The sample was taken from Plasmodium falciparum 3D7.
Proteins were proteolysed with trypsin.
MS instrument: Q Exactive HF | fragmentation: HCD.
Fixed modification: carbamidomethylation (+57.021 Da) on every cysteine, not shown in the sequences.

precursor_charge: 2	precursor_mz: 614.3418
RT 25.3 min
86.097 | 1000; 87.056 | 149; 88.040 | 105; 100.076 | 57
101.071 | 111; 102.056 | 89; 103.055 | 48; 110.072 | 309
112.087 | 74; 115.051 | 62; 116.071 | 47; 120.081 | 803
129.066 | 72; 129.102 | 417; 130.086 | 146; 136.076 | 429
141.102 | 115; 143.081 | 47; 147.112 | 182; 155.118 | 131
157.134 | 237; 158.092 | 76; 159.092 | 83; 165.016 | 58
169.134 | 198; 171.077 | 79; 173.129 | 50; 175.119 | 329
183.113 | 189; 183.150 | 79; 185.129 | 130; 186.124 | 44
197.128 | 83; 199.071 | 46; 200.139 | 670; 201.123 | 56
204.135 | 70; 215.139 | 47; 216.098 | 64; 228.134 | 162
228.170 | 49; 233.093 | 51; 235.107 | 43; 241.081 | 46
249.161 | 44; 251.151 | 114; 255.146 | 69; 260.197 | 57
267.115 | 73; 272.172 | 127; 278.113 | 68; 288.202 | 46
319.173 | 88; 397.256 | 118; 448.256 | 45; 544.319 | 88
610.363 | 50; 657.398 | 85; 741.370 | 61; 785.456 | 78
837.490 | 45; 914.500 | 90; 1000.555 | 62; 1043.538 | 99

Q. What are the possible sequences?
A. NIYNINVHLK [probable]

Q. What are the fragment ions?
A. immonium L/I = 86.097; a1 = 87.056; immonium H = 110.072; y1-18 = 129.102; y1-17 = 130.086; immonium Y = 136.076; y1 = 147.112; a2 = 200.139; b2 = 228.134; y2 = 260.197; y3 = 397.256; y5 = 610.363; y7 = 837.490; y8 = 1000.555

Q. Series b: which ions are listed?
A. b2.

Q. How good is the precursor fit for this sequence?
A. theoretical_mz=614.3459; error=-6.6 ppm.